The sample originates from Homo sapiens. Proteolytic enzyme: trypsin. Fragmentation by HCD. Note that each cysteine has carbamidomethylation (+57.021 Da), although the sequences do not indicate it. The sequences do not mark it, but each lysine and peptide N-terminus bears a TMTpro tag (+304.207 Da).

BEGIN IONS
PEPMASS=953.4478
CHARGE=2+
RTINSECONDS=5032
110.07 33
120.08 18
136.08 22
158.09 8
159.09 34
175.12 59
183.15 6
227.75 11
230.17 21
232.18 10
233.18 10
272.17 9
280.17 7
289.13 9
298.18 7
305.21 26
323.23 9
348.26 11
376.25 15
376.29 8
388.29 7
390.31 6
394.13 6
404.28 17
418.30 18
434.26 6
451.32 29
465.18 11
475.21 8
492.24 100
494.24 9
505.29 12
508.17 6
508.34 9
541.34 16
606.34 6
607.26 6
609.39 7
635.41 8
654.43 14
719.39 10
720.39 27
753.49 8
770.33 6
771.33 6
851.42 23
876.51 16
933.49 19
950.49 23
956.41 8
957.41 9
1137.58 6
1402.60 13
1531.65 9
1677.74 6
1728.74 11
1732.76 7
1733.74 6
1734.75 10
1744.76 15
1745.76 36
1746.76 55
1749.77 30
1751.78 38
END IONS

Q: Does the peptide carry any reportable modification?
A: Modifications to report: none.

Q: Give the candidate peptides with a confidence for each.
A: AETNMVWYDWMR, 99%

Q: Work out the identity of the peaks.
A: 136.08 Imm-Y | 158.09 y(1)-NH3 | 159.09 Imm-W | 175.12 y(1) | 289.13 y(2)-NH3 | 305.21 cleaved tag | 348.26 a(1) | 376.25 b(1) | 465.18 WYD internal | 475.21 y(3)-NH3 | 492.24 y(3) | 505.29 b(2) | 606.34 b(3) | 607.26 y(4) | 720.39 b(4) | 770.33 y(5) | 851.42 b(5) | 950.49 b(6) | 956.41 y(6) | 957.41 y(6) M+1

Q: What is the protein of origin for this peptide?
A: Xaa-Pro aminopeptidase 3 (XPNPEP3, Q9NQH7), residues 197 to 208.

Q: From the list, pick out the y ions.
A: y1, y3, y4, y5 and y6.

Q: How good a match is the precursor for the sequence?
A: From the calculated m/z, 953.4510, an error of -3.3 ppm follows.

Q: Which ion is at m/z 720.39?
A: You are looking at b(4) at m/z 720.39, which corresponds to the first 4 residues (AETN), charge 1+.